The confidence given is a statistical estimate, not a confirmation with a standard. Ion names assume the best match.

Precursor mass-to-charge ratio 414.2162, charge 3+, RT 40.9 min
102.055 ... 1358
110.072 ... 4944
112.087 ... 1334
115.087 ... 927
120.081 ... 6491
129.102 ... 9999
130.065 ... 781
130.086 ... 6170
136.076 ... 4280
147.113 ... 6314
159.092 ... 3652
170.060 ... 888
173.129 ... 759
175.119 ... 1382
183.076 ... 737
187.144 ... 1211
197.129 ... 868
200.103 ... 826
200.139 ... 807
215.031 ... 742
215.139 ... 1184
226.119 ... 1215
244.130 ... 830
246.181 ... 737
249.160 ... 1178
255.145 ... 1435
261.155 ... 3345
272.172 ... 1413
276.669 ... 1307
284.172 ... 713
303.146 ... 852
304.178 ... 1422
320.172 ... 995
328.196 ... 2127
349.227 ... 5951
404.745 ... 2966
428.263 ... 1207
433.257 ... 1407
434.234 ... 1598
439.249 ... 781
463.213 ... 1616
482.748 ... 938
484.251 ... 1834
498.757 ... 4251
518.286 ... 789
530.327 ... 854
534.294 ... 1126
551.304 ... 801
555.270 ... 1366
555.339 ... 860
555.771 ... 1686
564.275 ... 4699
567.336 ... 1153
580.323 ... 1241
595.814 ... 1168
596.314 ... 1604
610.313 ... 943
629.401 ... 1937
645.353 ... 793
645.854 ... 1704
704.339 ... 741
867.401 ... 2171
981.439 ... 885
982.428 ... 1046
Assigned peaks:
ion	m/z
y1-H2O	129.102
imm F	120.081
y1	147.113
y1-NH3	130.086
y9^2	564.275
imm Y	136.076
y2	261.155
y9-NH3^2	555.771
y4	463.213
b3	433.257
y9-H2O^2	555.270
imm R-NH3	112.087
b4	580.323
a2	249.160
y8^2	482.748
y2-NH3	244.130
First choice: LYRFPTSDNK - very high
Theoretical neutral mass: 1239.6248 Da
Precursor error: +1.6 ppm
Matched intensity: 43%
Bond coverage: 7 of 9
Protein match: Type II inositol 3,4-bisphosphate 4-phosphatase (Inpp4b, Q6P1Y8)
Residues: 221-230
Organism: Mus musculus
Residues the ladder does not order: P5-T6, S7-D8

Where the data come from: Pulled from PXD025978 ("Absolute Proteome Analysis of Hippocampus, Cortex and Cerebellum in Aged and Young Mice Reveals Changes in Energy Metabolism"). The sample was sourced from Mus musculus. Sample details: strain: C57BL/10J; extract: SDS lysate, MED FASP LysC and trypsin digest. The digesting enzyme was trypsin. Acquired on Q Exactive HF with HCD.